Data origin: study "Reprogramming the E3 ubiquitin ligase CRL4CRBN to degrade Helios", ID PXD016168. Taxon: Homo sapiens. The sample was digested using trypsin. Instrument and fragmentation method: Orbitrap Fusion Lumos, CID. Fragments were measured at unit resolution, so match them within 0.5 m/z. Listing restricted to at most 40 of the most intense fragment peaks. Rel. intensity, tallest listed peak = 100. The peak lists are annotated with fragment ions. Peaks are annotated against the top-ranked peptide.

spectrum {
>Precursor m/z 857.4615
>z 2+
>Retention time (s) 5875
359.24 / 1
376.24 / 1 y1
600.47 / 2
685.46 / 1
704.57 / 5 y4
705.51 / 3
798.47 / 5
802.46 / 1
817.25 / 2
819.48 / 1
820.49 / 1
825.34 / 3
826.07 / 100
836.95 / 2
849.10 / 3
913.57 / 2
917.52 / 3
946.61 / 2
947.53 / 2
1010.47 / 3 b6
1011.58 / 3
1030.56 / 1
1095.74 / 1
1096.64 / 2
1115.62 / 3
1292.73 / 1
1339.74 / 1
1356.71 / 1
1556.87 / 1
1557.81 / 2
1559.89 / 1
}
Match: (tmt)-EM(ox)IFEDTNLK(tmt) - probable
Elemental formula: C70[13C]8H126N14[15N]2O24S
Precursor error: +1.4 ppm
Matched intensity: 5%
Bonds covered: 2 of 9
Observed mass: 1712.908 Da
Stretches of unproven order: E1-D6, T7-L9